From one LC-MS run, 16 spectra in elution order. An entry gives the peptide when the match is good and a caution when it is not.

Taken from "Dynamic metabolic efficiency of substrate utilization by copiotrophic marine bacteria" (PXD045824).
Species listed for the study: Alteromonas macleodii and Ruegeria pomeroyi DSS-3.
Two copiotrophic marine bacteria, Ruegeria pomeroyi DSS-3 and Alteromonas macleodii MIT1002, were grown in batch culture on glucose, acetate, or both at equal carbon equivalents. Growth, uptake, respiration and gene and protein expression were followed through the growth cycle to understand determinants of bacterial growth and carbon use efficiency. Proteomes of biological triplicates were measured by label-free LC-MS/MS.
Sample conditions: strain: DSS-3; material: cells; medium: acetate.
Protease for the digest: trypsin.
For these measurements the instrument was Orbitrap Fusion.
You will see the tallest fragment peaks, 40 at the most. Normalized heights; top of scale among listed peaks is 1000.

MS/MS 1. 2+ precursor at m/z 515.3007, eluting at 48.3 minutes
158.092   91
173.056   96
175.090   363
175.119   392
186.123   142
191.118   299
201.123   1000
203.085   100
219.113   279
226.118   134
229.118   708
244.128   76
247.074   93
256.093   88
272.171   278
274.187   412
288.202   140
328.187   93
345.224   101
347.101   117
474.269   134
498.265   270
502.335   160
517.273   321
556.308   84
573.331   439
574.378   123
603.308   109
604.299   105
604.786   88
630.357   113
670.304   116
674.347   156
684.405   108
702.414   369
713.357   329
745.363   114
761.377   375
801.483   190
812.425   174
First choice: DLVEAGGKIK
Estimated confidence: 0.90
Mods: none; Cleavages seen: 3 of 9
Fragment ions: a2 = 201.123, b2 = 229.118, y7 = 702.414, y8 = 801.483, y5 = 502.335, y7-H2O = 684.405, b3 = 328.187
Looks chimeric with: AMMDSDKSAEEVAR, 3+, precursor 513.90. Ions: y1 = 175.119, b2 = 203.085, y3 = 345.224, y4 = 474.269, y5 = 603.308, y6 = 674.347, y7 = 761.377

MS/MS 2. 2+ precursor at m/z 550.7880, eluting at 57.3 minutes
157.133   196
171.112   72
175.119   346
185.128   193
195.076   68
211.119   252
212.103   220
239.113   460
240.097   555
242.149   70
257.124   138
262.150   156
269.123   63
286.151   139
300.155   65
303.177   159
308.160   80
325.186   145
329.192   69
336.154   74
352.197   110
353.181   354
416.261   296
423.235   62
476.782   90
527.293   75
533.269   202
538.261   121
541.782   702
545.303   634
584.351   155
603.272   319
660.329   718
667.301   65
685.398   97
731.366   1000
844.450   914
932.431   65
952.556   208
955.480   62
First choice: QQLADELQR
Estimated confidence: 0.99
Mods: none; Cleavages seen: 7 of 8
Fragment ions: y6 = 731.366, y7 = 844.450, y5 = 660.329, parent-H2O++ = 541.782, y4 = 545.303, b2-NH3 = 240.097, b2-H2O = 239.113, b3-NH3 = 353.181, y1 = 175.119, y3 = 416.261, internal-LA-CO = 157.133, internal-LA = 185.128, y2 = 303.177, y2-NH3 = 286.151, b2 = 257.124, b5-H2O = 538.261, b3-H2O = 352.197, y4-H2O = 527.293, internal-QL = 242.149, internal-LAD = 300.155, b6-H2O = 667.301, y8-NH3 = 955.480, b4-H2O = 423.235

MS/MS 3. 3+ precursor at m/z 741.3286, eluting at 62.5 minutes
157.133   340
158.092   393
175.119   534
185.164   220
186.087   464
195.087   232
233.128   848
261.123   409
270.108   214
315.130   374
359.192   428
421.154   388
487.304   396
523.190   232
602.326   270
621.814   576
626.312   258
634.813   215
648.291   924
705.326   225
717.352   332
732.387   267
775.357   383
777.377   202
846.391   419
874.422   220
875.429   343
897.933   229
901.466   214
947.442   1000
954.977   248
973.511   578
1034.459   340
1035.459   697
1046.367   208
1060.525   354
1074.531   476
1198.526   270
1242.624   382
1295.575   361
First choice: QYGSNHTDC[+57.0215]VITEDDAVAAR
Estimated confidence: 0.90
Mods: carbamidomethylation on C9; Cleavages seen: 6 of 19
Fragment ions: y9 = 947.442, y1 = 175.119, y8 = 846.391, y1-NH3 = 158.092, y10 = 1060.525, y7 = 717.352, y6 = 602.326, b9-H2O++ = 523.190, b9-NH3 = 1046.367
Looks chimeric with: ALPYC[+57.0215]VASNGSPDK, 2+, precursor 739.85. Ions: y3 = 359.192, y8 = 775.357, y9 = 874.422, y10 = 1034.459

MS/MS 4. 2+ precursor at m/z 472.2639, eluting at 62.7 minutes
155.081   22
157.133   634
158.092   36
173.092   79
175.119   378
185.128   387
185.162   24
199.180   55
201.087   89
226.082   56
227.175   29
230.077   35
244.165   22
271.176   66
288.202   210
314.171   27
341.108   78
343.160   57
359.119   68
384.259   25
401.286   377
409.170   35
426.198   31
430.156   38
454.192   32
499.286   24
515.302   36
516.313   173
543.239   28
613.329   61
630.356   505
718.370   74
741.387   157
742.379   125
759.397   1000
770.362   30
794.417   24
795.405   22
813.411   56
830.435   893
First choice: LAENDLIR
Estimated confidence: 0.99
Mods: none; Cleavages seen: 7 of 7
Fragment ions: y6 = 759.397, y7 = 830.435, a2 = 157.133, y5 = 630.356, b2 = 185.128, y1 = 175.119, y3 = 401.286, y2 = 288.202, y4 = 516.313, y6-H2O = 741.387, internal-AE = 201.087, internal-AE-CO = 173.092, internal-END-H2O = 341.108, internal-END = 359.119, y2-NH3 = 271.176, y5-NH3 = 613.329, internal-NDL = 343.160, y7-NH3 = 813.411, internal-LI-CO = 199.180, internal-AEND = 430.156, y1-NH3 = 158.092, internal-ND = 230.077, internal-LI = 227.175, b5 = 543.239, b3 = 314.171, y3-NH3 = 384.259, y4-NH3 = 499.286

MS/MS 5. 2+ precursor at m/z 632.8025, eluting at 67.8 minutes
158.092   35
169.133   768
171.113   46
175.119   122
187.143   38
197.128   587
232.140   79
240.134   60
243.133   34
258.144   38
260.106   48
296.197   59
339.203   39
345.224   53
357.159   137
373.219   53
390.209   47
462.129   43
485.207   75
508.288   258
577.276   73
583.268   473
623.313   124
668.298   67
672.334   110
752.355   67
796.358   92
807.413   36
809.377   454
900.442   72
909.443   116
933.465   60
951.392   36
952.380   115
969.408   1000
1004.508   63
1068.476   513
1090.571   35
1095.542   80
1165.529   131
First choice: VPVC[+57.0215]GEDYLGR
Estimated confidence: 0.99
Mods: carbamidomethylation on C4; Cleavages seen: 10 of 10
Fragment ions: y8 = 969.408, a2 = 169.133, b2 = 197.128, y9 = 1068.476, y10++ = 583.268, y7 = 809.377, y4 = 508.288, internal-PVC[+57.0215] = 357.159, y10 = 1165.529, y5 = 623.313, y1 = 175.119, y8-NH3 = 952.380, y2 = 232.140, y8++ = 485.207, y6 = 752.355, b3 = 296.197, y3 = 345.224, internal-VC[+57.0215] = 260.106, internal-LG = 171.113, internal-C[+57.0215]GED = 462.129, y8-H2O = 951.392, y1-NH3 = 158.092

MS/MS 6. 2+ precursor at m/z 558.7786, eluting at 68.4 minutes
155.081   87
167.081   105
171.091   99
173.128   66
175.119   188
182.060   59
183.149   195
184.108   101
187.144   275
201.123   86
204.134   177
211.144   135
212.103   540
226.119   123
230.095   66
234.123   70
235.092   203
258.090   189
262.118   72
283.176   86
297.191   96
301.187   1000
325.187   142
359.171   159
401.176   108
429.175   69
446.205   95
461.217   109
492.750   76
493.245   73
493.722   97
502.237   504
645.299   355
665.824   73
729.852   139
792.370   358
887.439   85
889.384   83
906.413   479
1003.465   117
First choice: LPNFSPC[+57.0215]PGK
Estimated confidence: 0.99
Mods: carbamidomethylation on C7; Cleavages seen: 7 of 9
Fragment ions: y3 = 301.187, internal-PN = 212.103, y9++ = 502.237, y8 = 906.413, y7 = 792.370, y6 = 645.299, a2 = 183.149, internal-PC[+57.0215] = 258.090, y2 = 204.134, internal-PNF = 359.171, b3 = 325.187, b2 = 211.144, y9 = 1003.465, y4 = 461.217, internal-PN-CO = 184.108, y9-NH3++ = 493.722, a3 = 297.191, internal-PNFS = 446.205, internal-PG = 155.081, y3-H2O = 283.176, y8-NH3 = 889.384, internal-NF = 262.118, internal-NF-CO = 234.123, internal-PC[+57.0215]-CO = 230.095

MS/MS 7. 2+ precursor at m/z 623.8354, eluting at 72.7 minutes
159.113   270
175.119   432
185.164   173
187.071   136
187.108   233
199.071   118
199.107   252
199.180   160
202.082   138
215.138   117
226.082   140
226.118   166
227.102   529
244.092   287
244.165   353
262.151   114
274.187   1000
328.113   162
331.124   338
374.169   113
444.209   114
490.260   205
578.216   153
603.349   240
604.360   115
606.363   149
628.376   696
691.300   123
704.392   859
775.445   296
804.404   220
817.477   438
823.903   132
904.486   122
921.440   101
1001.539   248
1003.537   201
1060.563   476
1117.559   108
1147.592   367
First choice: VSGGEITLTDVR
Estimated confidence: 0.99
Mods: none; Cleavages seen: 9 of 11
Fragment ions: y2 = 274.187, y6 = 704.392, y10 = 1060.563, y7 = 817.477, y1 = 175.119, y11 = 1147.592, internal-SGGE = 331.124, internal-GGE = 244.092, a2 = 159.113, y5 = 603.349, b2 = 187.108, y4 = 490.260, y9 = 1003.537, b3-H2O = 226.118, internal-GGE-H2O = 226.082, internal-SGG = 202.082, internal-GE = 187.071, internal-IT = 215.138

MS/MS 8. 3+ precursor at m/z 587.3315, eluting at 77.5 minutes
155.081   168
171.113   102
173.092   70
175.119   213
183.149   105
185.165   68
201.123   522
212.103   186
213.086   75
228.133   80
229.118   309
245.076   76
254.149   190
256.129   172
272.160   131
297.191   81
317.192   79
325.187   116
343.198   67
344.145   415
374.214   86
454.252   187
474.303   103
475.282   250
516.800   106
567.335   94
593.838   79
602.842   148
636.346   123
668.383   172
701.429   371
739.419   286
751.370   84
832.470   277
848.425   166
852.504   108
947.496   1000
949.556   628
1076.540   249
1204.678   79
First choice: LGTAVNPGTPLATIHAAR
Estimated confidence: 0.99
Mods: none; Cleavages seen: 12 of 17
Fragment ions: y9 = 949.556, y7 = 739.419, y9++ = 475.282, y1 = 175.119, b3-H2O = 254.149, y4 = 454.252, internal-NP = 212.103, y6 = 668.383, internal-PGT = 256.129, internal-PG = 155.081, y12++ = 602.842, b3 = 272.160, b4-H2O = 325.187, y8 = 852.504, y10-H2O++ = 516.800, b2 = 171.113, y5 = 567.335, y12-H2O++ = 593.838, y12 = 1204.678, y3 = 317.192, internal-TA = 173.092, b4 = 343.198
Looks chimeric with: VLEDPGVEAPDYVAQR, 3+, precursor 586.63. Ions: y3 = 374.214, y5 = 636.346, y6 = 751.370, y7 = 848.425

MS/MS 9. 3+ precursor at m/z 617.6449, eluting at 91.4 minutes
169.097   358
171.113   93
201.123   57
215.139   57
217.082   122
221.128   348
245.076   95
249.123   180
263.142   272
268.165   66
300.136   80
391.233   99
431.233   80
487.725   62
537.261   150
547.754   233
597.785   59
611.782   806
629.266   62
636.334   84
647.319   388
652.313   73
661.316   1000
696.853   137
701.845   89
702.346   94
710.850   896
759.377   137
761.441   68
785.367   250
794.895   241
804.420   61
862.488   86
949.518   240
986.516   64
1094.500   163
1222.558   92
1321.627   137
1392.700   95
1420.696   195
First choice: TFADGHRPPDQVVPAML
Estimated confidence: 0.99
Mods: none; Cleavages seen: 9 of 16
Fragment ions: b12++ = 661.316, b13++ = 710.850, b11++ = 611.782, internal-PA = 169.097, a2 = 221.128, y2 = 263.142, b7 = 785.367, b15++ = 794.895, b10++ = 547.754, b13 = 1420.696, b2 = 249.123, b10 = 1094.500, b12 = 1321.627, b14++ = 759.377, a13 = 1392.700, b13-H2O++ M+1 = 702.346, b11 = 1222.558, b13-H2O++ = 701.845, internal-PPDQVV = 636.334, internal-PAM = 300.136, y4 = 431.233, b12-H2O++ = 652.313, internal-VPA = 268.165, b6 = 629.266

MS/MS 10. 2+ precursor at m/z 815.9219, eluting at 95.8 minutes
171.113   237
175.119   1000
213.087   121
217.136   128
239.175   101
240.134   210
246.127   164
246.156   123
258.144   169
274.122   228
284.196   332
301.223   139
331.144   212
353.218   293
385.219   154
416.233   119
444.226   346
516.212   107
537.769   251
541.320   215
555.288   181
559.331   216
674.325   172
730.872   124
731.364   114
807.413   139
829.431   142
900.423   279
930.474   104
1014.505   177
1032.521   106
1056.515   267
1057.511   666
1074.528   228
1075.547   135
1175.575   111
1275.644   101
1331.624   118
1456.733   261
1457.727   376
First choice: GLIC[+57.0215]LPMTADRIDR
Estimated confidence: 0.90
Mods: carbamidomethylation on C4; Cleavages seen: 6 of 13
Fragment ions: y1 = 175.119, y9-NH3 = 1057.511, b13 M+1 = 1457.727, b4 = 444.226, b3 = 284.196, y9-H2O = 1056.515, b13 = 1456.733, y9++ = 537.769, b2 = 171.113, internal-IC[+57.0215] = 274.122, y9 = 1074.528, y4 = 559.331, y4-H2O = 541.320, y11++ = 674.325, internal-IC[+57.0215]-CO = 246.127, y3-H2O = 385.219, parent-NH3++ = 807.413, y12++ = 730.872, a4 = 416.233, internal-PMTAD = 516.212

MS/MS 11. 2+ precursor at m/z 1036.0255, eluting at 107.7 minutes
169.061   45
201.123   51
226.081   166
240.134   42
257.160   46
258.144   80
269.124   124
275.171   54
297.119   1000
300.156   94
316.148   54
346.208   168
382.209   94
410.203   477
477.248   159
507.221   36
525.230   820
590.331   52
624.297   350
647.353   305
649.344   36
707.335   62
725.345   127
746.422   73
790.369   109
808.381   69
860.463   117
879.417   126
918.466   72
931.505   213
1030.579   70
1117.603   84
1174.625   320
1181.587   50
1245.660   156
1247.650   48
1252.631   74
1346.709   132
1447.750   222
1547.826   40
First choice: LSGVADYLAEDDAHALALAR
Estimated confidence: 0.60
Competing matches: other (0.40)
Fragment ions: b3 = 258.144, y12 = 1252.631, b2 = 201.123, y11 = 1181.587, b3-H2O = 240.134

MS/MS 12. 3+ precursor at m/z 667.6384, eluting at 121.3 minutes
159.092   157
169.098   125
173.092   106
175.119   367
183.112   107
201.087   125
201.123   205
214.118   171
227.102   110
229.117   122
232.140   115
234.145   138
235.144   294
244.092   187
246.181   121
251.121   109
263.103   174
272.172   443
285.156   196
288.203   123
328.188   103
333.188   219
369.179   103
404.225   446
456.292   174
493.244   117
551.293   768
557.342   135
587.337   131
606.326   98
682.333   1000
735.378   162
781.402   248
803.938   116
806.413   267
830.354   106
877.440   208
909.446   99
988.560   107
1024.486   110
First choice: ATNGDEELFDQVMFATGR
Estimated confidence: 0.99
Mods: none; Cleavages seen: 10 of 17
Fragment ions: y6 = 682.333, y5 = 551.293, y4 = 404.225, y1 = 175.119, y7 = 781.402, y3 = 333.188, internal-DQ = 244.092, internal-FD = 263.103, y2 = 232.140, y9 = 1024.486, b8 = 830.354, b2 = 173.092

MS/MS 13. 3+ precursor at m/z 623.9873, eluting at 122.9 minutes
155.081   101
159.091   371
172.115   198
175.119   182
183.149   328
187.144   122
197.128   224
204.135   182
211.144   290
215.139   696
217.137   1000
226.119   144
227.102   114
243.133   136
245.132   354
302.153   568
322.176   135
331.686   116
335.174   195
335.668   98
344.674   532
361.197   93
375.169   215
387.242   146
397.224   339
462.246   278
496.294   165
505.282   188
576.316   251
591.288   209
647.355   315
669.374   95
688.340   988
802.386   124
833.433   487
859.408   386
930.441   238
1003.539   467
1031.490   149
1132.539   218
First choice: ELPLWVTTAGNPETWR
Estimated confidence: 0.99
Mods: none; Cleavages seen: 11 of 15
Fragment ions: y5 = 688.340, a2 = 215.139, y5++ = 344.674, y7 = 859.408, immonium W = 159.091, internal-PLW = 397.224, internal-LP-CO = 183.149, internal-LP = 211.144, y3 = 462.246, y8 = 930.441, y10 = 1132.539, y4 = 591.288, y1 = 175.119, internal-PLWV = 496.294, y9 = 1031.490, b2 = 243.133, b3-H2O = 322.176, y6 = 802.386, internal-PE = 227.102, y5-H2O++ = 335.668, y2 = 361.197
Looks chimeric with: MLGLWAAGLMGK, 2+, precursor 624.34. Ions: y2 = 204.135, b2 = 245.132, b3 = 302.153, y3 = 335.174, y5 = 505.282, y6 = 576.316, y7 = 647.355, y8 = 833.433, y10 = 1003.539

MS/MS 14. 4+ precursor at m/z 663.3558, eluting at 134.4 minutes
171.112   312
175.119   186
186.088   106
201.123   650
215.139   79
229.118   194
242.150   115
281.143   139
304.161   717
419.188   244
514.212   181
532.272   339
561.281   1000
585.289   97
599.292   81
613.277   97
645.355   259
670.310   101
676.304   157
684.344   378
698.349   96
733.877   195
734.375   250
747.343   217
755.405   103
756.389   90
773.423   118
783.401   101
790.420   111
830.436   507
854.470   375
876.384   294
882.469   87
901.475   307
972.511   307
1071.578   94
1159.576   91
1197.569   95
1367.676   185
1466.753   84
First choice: VAADDILRPGTEEVLVAAGQLIDER
Estimated confidence: 0.99
Mods: none; Cleavages seen: 15 of 24
Fragment ions: y2 = 304.161, y7 = 830.436, b13++ = 684.344, b8 = 854.470, y4 = 532.272, b2 = 171.112, y9 = 972.511, y8 = 901.475, y5 = 645.355, b14++ M+1 = 734.375, y3 = 419.188, b14++ = 733.877, y1 = 175.119, b13 = 1367.676, internal-PGTEE = 514.212, b3 = 242.150, b15++ = 790.420, internal-GQ = 186.088, y6-H2O = 755.405, b6 = 585.289, y10 = 1071.578, y6-NH3 = 756.389, b14 = 1466.753
Looks chimeric with: DITGETVLGLIEADPMTGR, 3+, precursor 663.33. Ions: b2 = 229.118, y5 = 561.281, y6 = 676.304, y7 = 747.343, y8 = 876.384, y11 = 1159.576

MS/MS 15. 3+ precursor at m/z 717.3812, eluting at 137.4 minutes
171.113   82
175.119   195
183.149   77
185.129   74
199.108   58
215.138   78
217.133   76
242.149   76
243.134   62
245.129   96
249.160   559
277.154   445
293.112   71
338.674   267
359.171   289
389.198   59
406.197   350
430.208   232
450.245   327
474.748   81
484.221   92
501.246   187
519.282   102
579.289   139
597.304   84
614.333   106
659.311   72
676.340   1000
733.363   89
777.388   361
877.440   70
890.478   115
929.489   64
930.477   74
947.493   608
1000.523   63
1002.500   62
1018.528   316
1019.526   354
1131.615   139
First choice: LYELPFNAALAGLTPEGFAR
Estimated confidence: 0.99
Mods: none; Cleavages seen: 13 of 19
Fragment ions: y6 = 676.340, y9 = 947.493, a2 = 249.160, b2 = 277.154, y7 = 777.388, b9 = 1019.526, b3 = 406.197, y4 = 450.245, y10 = 1018.528, internal-PFN = 359.171, y6++ = 338.674, internal-PFNA = 430.208, y1 = 175.119, internal-PFNAA = 501.246, y5 = 579.289, y11 = 1131.615, y8 = 890.478, internal-PFNAAL = 614.333, b4 = 519.282, internal-PF = 245.129, internal-GL = 171.113, internal-LT = 215.138, internal-LAG = 242.149, internal-PF-CO = 217.133, internal-AL = 185.129, b8-H2O = 930.477, y6-NH3 = 659.311, internal-YE = 293.112, b7 = 877.440, y9-H2O = 929.489, y10-H2O = 1000.523, b9-NH3 = 1002.500, internal-EL = 243.134, y7++ = 389.198, internal-TP = 199.108

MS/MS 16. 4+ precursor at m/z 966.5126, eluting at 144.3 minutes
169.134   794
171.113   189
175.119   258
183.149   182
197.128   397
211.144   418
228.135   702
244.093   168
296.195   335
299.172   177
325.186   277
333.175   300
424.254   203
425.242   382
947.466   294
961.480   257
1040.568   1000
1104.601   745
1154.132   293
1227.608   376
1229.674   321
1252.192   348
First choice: VQFNDVLMLGGDAPVVGAPLVDGAAVQAEVIDQIKGEK
Estimated confidence: 0.60
Competing matches: other (0.40)
Fragment ions: y20++ = 1040.568, internal-PV-CO = 169.134, y22++ = 1104.601, b2 = 228.135, internal-PL = 211.144, internal-PV = 197.128, internal-PLVD = 425.242, y25++ = 1252.192, internal-PVV = 296.195, y11 = 1229.674, y3 = 333.175, b8 = 947.466, y23++ = 1154.132, internal-VGAP = 325.186, internal-PVVGA = 424.254, internal-LG = 171.113, internal-PL-CO = 183.149, internal-AVQ = 299.172, internal-DQ = 244.093